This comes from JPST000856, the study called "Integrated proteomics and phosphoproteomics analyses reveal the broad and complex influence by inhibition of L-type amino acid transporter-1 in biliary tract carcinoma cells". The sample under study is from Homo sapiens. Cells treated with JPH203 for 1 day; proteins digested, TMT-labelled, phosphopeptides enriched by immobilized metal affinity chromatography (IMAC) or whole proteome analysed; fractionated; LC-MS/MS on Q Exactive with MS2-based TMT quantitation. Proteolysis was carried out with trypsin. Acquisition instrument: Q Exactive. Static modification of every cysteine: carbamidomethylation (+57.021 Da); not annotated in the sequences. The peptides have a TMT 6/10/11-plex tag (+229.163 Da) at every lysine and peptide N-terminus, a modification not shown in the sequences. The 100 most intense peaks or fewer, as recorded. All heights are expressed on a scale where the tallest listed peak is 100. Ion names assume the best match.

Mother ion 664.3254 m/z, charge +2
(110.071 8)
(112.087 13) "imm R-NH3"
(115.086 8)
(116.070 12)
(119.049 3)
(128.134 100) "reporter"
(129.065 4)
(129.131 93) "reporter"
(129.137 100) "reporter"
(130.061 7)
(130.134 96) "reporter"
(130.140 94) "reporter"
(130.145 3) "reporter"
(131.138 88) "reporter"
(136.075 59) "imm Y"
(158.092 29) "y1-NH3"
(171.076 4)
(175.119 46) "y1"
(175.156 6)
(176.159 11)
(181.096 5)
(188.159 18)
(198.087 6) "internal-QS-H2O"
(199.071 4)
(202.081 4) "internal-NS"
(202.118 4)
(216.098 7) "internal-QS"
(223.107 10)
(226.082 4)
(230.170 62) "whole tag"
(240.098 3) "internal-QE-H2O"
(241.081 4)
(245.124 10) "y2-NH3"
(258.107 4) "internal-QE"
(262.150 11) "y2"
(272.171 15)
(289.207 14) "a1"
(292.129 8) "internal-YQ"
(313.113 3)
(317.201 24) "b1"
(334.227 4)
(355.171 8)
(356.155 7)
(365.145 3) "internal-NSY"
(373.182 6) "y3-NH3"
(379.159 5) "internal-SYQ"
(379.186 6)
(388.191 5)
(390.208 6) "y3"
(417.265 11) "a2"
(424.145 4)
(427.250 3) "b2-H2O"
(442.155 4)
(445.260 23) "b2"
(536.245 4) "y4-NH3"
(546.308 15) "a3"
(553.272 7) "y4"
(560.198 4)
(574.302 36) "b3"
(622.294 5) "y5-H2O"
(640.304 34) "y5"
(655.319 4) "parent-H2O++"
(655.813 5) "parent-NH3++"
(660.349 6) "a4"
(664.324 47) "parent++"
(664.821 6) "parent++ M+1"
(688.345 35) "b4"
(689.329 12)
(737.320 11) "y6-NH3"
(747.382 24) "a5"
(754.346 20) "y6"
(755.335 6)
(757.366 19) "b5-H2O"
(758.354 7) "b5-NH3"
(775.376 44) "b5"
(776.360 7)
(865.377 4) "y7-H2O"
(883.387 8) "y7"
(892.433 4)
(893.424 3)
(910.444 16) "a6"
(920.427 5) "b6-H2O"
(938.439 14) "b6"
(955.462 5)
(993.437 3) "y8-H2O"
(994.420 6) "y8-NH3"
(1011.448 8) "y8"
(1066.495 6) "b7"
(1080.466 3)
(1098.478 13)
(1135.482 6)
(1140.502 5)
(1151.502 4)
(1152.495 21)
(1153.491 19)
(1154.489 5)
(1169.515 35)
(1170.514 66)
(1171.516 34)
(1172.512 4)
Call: SQENSYQSR
Confidence: 99%
Modifications: only the fixed ones; Molecular formula: C51[13C]4H87N16[15N]O21; Theoretical neutral mass: 1326.6367 Da; Bonds covered: 8 of 8; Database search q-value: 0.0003; Organism: Homo sapiens; Residues whose order the peaks leave open: none